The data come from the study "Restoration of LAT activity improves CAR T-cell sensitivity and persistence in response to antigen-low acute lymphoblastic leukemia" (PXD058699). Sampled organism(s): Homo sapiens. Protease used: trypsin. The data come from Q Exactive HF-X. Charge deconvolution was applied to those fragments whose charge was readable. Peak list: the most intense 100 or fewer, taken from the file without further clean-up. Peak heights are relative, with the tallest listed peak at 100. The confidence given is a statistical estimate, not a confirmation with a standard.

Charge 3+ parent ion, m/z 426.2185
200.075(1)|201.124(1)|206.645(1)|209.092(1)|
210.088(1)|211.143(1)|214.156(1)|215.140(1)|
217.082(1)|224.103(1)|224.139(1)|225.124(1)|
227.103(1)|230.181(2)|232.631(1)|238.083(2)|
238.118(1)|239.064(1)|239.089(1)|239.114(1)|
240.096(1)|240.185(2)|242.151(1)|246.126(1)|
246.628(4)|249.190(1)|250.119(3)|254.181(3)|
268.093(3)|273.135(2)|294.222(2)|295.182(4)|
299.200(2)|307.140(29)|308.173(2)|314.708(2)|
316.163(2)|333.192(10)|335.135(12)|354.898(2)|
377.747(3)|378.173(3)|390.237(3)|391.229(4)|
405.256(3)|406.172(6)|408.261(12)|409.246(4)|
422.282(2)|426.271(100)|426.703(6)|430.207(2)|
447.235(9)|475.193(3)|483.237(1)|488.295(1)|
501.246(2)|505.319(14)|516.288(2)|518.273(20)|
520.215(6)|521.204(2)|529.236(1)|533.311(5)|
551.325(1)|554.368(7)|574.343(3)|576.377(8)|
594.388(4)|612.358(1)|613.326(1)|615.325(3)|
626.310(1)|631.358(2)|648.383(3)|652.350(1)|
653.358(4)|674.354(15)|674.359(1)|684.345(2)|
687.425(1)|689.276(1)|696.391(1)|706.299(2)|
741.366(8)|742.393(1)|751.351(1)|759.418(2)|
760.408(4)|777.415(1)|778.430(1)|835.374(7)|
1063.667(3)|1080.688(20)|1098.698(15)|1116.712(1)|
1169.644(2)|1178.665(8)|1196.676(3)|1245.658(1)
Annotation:
- 295.182: y3
- 408.261: y4
- 505.319: y5
- 246.628: b3^2+
- 488.295: y5-NH3
- 574.343: y6-H3PO4
- 687.425: y7-H3PO4
- 238.118: b3-NH3^2+
- 254.181: b4-H3PO4^2+
- 674.354: b5-H3PO4
Putative IDs:
#1 R(+6.02)R(+6.02)S(+79.97)LS(+79.97)PLGGR(+6.02)	99%
Modifications: a heavy SILAC label on R1, a heavy SILAC label on R2, phosphorylation on S3, phosphorylation on S5 and a heavy SILAC label on R10
Formula: C27[13C]18H85N19O19P2
Calculated monoisotopic mass: 1275.6348 Da
Matched intensity: 13%
Organism: Homo sapiens
Order not fixed by the main ion series: R1-S3, L4-S5, G8-R10